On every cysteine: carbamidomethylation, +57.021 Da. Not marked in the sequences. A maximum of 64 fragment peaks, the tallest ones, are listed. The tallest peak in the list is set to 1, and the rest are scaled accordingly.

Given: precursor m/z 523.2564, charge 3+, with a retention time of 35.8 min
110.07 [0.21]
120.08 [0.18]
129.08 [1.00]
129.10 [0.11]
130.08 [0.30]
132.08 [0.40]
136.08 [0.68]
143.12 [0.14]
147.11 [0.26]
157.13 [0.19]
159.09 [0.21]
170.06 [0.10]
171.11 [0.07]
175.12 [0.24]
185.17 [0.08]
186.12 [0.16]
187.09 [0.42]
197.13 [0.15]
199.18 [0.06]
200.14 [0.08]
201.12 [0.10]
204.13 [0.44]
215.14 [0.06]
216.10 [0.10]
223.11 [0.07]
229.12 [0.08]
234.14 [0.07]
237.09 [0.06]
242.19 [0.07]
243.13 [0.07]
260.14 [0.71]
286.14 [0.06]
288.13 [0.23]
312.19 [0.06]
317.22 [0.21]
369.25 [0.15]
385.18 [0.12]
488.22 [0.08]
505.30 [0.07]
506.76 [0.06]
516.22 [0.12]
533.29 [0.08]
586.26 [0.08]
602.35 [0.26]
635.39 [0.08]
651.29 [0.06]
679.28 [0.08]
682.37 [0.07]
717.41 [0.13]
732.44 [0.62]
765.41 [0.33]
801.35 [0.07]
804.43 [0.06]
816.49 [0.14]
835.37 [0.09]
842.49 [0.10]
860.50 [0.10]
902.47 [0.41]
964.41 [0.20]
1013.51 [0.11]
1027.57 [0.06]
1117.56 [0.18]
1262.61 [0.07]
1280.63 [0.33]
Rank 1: TWYSQHYGVEIGK
Estimated confidence: very high, 99%
Modified residues: none | Elemental formula: C73H102N18O21 | Explained intensity: 45% | Bonds covered: 8 of 12
Fragment ions: immonium H = 110.07 | y1-H2O = 129.10 | immonium Y = 136.08 | y1 = 147.11 | immonium W = 159.09 | y2-H2O = 186.12 | internal-VE-CO = 201.12 | y2 = 204.13 | internal-VE = 229.12 | a2 = 260.14 | internal-GVE = 286.14 | b2 = 288.13 | y3 = 317.22 | y9-H2O 2+ = 506.76 | internal-YSQH = 516.22 | y6 = 602.35 | y7 = 765.41 | y8 = 902.47 | y9-NH3 = 1013.51 | y10 = 1117.56 | y11-H2O = 1262.61 | y11 = 1280.63

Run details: Sample details: organism: Physcomitrella patens. Digestion protease: trypsin. Instrument of acquisition: Q Exactive.